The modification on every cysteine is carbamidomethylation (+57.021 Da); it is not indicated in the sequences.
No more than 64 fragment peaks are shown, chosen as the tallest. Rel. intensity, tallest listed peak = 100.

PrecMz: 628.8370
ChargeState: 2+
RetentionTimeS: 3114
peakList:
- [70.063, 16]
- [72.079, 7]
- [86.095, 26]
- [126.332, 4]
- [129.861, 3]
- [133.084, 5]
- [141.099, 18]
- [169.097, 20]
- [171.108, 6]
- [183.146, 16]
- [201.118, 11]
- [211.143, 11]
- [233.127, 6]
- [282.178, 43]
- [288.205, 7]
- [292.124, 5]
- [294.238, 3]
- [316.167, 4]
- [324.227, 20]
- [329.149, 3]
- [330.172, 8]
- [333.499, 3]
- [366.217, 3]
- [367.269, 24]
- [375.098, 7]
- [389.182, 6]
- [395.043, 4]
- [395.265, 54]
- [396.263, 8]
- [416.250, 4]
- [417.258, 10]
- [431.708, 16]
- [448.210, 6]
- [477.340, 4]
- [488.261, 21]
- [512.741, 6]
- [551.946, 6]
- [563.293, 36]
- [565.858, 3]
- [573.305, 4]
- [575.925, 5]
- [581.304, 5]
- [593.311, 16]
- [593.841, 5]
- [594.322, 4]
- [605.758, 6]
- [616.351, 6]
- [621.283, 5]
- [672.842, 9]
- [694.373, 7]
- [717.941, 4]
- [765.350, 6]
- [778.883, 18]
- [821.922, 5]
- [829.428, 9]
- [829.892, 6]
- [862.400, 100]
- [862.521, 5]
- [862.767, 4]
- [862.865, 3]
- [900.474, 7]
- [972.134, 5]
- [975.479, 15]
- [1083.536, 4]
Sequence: APLLPSDPYQR
P(correct): 0.99
Lower-ranked matches: none in contention
Modified residues: none | Formula: C57H89N15O17 | Calculated mass: 1255.6561 Da | Error: +2.7 ppm | Share of listed intensity explained: 57% | Backbone bonds with an ion: 6 of 10 | Measured neutral mass: 1255.659 Da
Fragment matches:
* 862.400 = y7
* 395.265 = b4
* 282.178 = b3
* 563.293 = y4
* 86.095 = L/I immonium
* 367.269 = a4
* 169.097 = b2
* 324.227 = internal-PLL
* 70.063 = P immonium
* 431.708 = y7^2
* 593.311 = y10^2
* 975.479 = y8
* 211.143 = internal-PL
* 694.373 = b7
* 389.182 = internal-PYQ
* 765.350 = y6

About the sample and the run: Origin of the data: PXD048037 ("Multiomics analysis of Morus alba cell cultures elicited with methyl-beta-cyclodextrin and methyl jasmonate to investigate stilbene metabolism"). The origin of the sample is Morus alba. Sample details: material: suspension culture cells; extract: total protein, phenol extraction, tryptic digest. Protease: trypsin. Fragment spectra were generated by CID and measured on 6550 iFunnel Q-TOF LC/MS.